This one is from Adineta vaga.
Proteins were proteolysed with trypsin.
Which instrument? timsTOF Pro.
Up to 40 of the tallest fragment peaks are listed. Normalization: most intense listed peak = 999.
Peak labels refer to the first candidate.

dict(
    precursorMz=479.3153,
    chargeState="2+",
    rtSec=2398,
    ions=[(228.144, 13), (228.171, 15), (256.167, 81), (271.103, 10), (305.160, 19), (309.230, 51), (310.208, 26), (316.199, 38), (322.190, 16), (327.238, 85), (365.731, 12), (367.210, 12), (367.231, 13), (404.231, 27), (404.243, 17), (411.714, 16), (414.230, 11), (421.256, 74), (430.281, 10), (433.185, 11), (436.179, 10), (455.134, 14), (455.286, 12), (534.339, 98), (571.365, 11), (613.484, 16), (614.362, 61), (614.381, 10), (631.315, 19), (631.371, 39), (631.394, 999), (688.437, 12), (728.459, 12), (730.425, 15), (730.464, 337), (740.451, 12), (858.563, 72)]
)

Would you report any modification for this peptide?
No, there is none to report.

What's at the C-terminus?
Arginine (R)

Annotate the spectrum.
y2	322.190
y3	421.256
y4	534.339
y5	631.394
y5^2	316.199
y6	730.464
y6^2	365.731
y7	858.563
b2	228.171
b3	327.238
y2-NH3	305.160
y3-NH3	404.231
y5-NH3	614.362
b3-H2O	309.230
b3-NH3	310.208

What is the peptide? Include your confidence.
{"VKVPIVFR": "very high"}

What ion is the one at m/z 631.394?
m/z 631.394 represents y5, namely the last 5 residues (PIVFR), charge 1+.

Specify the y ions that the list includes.
y2, y3, y4, y5, y6 and y7.